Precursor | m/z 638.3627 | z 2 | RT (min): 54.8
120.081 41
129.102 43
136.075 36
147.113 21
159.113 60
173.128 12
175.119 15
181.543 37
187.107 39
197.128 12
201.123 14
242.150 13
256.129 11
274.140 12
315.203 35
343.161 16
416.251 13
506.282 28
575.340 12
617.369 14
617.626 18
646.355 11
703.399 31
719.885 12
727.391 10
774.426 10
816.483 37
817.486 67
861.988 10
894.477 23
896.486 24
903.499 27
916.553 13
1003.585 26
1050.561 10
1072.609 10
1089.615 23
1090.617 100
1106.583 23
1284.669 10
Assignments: 147.113 (y1+ +K), 315.203 (y3+ +PA), 416.251 (y4+ +T), 703.399 (y7+ +SSL), 816.483 (y8+ +L), 1089.615 (y11+ +SSV), 187.107 (b2+ +SV), 274.140 (b3+ +S), 129.102 (y1-H2O+), 201.123 (y2-NH3+), 256.129 (b3-H2O+), 343.161 (b4-H2O+), 159.113 (a2+)
Peptide: SVSSVLSSLTPAK [confident]
Mods: none
Molecular formula: C55H98N14O20
Explained intensity: 36%
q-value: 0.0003
Organism: Homo sapiens

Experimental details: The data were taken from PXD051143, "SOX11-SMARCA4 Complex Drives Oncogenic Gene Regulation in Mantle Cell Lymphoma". The sample was prepared from Homo sapiens. Experimental condition: strain: JVM2; material: nuclear protein extract; genotype: BioID2-SOX11 fusion; treatment: doxycycline 0.1 ug/mL and biotin 50 uM; time: 24 h; extract: streptavidin pull-down of biotinylated proteins. Protease for the digest: trypsin. MS/MS on Orbitrap Fusion Lumos, fragmentation by HCD.